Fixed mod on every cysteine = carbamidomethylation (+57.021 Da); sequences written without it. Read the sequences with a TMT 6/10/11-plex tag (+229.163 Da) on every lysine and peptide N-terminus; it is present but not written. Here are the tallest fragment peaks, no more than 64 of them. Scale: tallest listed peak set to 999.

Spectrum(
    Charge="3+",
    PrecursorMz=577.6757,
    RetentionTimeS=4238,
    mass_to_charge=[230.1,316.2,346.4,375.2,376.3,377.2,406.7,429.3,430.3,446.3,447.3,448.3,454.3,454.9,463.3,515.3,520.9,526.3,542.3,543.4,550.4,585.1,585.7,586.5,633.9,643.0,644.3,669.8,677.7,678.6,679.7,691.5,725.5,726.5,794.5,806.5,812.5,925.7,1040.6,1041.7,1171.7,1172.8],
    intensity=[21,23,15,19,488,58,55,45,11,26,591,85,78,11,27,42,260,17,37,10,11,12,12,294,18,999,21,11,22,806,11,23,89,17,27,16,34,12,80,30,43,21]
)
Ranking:
* GIDPLSLDMLAK	99%
Modified residues: only the fixed ones
Formula: C72[13C]8H137N15[15N]2O22S
Monoisotopic mass: 1730.0054 Da
Mass error: -0.1 ppm
From protein: CCT-zeta (PECAL_3P24470, A0A8J2SSU4)
Position in protein: 328-339
Organism: Pelagomonas calceolata
Observed mass: 1730.005 Da
Order not shown by the fragments: G1-D3, P4-L5
Peak identities:
ion	m/z
y1	376.3
y2	447.3
y4	691.5
y5	806.5
b3	515.3
b5	725.5
b6	812.5
b6++	406.7
b7++	463.3
b8	1040.6
b8++	520.9
b9	1171.7
b9++	586.5
b10++	643.0
b11++	678.6
y2-H2O	429.3
b6-H2O	794.5
b7-H2O++	454.3
y1 13C	377.2
y2-H2O 13C	430.3
y2 13C	448.3
b5 13C	726.5
b8 13C	1041.7
b9 13C	1172.8

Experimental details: The sample was sourced from Pelagomonas calceolata. Sample details: strain: CCMP1756; material: cells; medium: Aquil synthetic seawater; mixed conditions: iron replete, deplete and resupply at high and low light, day and night, plus pooled reference; fraction: 4. The digestion used trypsin. Instrument used: LTQ Orbitrap Velos. Fragmentation used: CID. Fragment masses are of low resolution, good to about 0.5 m/z.